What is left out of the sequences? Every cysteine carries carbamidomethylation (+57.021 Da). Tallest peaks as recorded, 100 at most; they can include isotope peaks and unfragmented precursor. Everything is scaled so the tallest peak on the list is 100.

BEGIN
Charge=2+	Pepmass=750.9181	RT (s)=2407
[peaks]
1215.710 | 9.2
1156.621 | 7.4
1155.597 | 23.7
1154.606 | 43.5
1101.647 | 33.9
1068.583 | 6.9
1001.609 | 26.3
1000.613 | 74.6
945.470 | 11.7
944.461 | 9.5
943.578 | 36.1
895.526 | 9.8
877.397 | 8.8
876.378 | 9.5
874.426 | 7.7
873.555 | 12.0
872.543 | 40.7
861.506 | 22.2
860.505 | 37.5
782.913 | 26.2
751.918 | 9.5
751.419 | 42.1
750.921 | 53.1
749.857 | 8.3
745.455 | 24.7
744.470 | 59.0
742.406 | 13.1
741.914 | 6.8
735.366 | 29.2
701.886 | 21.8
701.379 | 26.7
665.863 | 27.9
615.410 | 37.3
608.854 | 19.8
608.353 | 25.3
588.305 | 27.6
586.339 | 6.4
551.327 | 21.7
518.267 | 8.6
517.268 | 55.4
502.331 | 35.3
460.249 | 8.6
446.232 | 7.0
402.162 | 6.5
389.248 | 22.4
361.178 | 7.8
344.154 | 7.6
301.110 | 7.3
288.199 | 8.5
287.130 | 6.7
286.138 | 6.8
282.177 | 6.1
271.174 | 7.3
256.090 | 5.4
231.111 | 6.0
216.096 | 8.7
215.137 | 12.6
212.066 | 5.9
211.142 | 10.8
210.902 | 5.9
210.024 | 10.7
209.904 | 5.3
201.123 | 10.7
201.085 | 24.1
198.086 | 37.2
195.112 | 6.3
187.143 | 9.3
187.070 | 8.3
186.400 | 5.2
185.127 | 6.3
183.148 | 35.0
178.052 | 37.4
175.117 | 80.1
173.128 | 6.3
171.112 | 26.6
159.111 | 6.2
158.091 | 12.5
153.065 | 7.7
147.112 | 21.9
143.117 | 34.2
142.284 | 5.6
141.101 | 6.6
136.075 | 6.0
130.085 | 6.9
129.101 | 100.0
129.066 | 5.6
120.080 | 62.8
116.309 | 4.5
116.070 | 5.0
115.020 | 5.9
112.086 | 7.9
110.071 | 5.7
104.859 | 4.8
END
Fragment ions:
- y(1) +R, 175.117
- y(2) +I, 288.199
- y(3) +T, 389.248
- y(4) +L, 502.331
- y(5) +I, 615.410
- y(6) +E, 744.470
- y(7) +K, 872.543
- y(8) +A, 943.578
- y(9) +G, 1000.613
- y(10) +T, 1101.647
- y(10)++, 551.327
- y(11) +N, 1215.710
- y(11)++, 608.353
- y(12)++ +D, 665.863
- y(13)++ +A, 701.379
- b(2) +VA, 171.112
- b(3) +D, 286.138
- y(1)-NH3, 158.091
- y(2)-NH3, 271.174
- a(2), 143.117
- prec-H2O++, 741.914
- prec-NH3++, 742.406
- prec++, 750.921
- int GA, 129.066
- int AD, 187.070
- int LT-CO, 187.143
- int LT, 215.137
- int ADN, 301.110
- int NTGA, 344.154
- int ADNT, 402.162
- imm(R-NH3), 112.086
- y(11)++ isotope, 608.854
- y(13)++ isotope, 701.886
- prec++ isotope, 751.419
- prec++ 2nd isotope, 751.918
- y(9) isotope, 1001.609
Peptide: VADNTGAKEILTIR, 99%
Mods: none | Calculated monoisotopic mass: 1499.8308 Da | Precursor mass error: -6.1 ppm | From protein: Large ribosomal subunit protein uL14 (rplN, Q9L0D0) | Residues: 10-23 | Residues the ladder does not order: none
Probable co-eluting peptide: GSAEPLAEQVAAAER, 2+, precursor 749.87. Ions: b(3) 216.096, y(4) 446.232, y(5) 517.268, y(11) 1154.606

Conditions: Organism of origin: Streptomyces coelicolor A3(2). YEME cultures treated with 0.25 µg/ml tetracycline for 2 h; 70S ribosomes purified by sucrose gradient, urea denatured, reduced, alkylated, trypsin digested, C18 cleaned; nanoLC C18 100 min gradient, Q Exactive HCD, label-free quantification in MaxQuant. Sample details: strain: A3(2); material: 70S ribosome fraction; genotype: wild type; treatment: untreated. Digestion protease: trypsin. Mass spectrometer Q Exactive, fragmentation HCD.